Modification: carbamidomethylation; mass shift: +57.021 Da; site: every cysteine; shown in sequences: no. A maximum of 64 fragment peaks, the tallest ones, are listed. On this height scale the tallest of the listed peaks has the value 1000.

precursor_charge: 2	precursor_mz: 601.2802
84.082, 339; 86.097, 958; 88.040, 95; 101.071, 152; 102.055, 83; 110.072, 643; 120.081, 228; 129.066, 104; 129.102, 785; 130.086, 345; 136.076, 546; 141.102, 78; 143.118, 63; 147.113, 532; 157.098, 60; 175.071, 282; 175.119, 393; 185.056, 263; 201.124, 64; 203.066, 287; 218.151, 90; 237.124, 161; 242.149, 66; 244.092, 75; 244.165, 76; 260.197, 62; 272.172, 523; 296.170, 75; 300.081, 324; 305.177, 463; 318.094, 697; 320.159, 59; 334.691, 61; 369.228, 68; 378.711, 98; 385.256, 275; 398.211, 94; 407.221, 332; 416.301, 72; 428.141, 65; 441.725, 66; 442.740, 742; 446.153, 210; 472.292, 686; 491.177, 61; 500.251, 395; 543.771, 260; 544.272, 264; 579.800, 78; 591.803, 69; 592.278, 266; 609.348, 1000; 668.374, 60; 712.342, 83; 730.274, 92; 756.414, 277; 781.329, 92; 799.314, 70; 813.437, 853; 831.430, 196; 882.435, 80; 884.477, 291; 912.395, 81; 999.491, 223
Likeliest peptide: DSDAGFHSLPR (90%)
PTMs: none; Monoisotopic mass: 1200.5523 Da; Error: -5.4 ppm; Species: Homo sapiens
Annotated peaks:
84.082, 339 ?; 86.097, 958 L/I immonium; 88.040, 95 a1; 101.071, 152 internal AG-CO; 102.055, 83 ?; 110.072, 643 H immonium; 120.081, 228 F immonium; 129.066, 104 internal AG; 129.102, 785 ?; 130.086, 345 ?; 136.076, 546 ?; 141.102, 78 ?; 143.118, 63 ?; 147.113, 532 ?; 157.098, 60 ?; 175.071, 282 a2; 175.119, 393 y1; 185.056, 263 b2-H2O; 201.124, 64 internal SL; 203.066, 287 b2; 218.151, 90 ?; 237.124, 161 ?; 242.149, 66 ?; 244.092, 75 internal DAG; 244.165, 76 ?; 260.197, 62 ?; 272.172, 523 y2; 296.170, 75 y5-H2O²⁺; 300.081, 324 b3-H2O; 305.177, 463 y5²⁺; 318.094, 697 b3; 320.159, 59 ?; 334.691, 61 ?; 369.228, 68 ?; 378.711, 98 y6²⁺; 385.256, 275 y3; 398.211, 94 ?; 407.221, 332 y7²⁺; 416.301, 72 ?; 428.141, 65 b5-H2O; 441.725, 66 ?; 442.740, 742 y8²⁺; 446.153, 210 b5; 472.292, 686 y4; 491.177, 61 ?; 500.251, 395 y9²⁺; 543.771, 260 y10²⁺; 544.272, 264 y10²⁺+i; 579.800, 78 ?; 591.803, 69 ?; 592.278, 266 precursor-H2O²⁺; 609.348, 1000 y5; 668.374, 60 ?; 712.342, 83 ?; 730.274, 92 b7; 756.414, 277 y6; 781.329, 92 ?; 799.314, 70 ?; 813.437, 853 y7; 831.430, 196 ?; 882.435, 80 ?; 884.477, 291 y8; 912.395, 81 b9-H2O; 999.491, 223 y9

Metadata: Organism: Homo sapiens. Precursors were fragmented using HCD.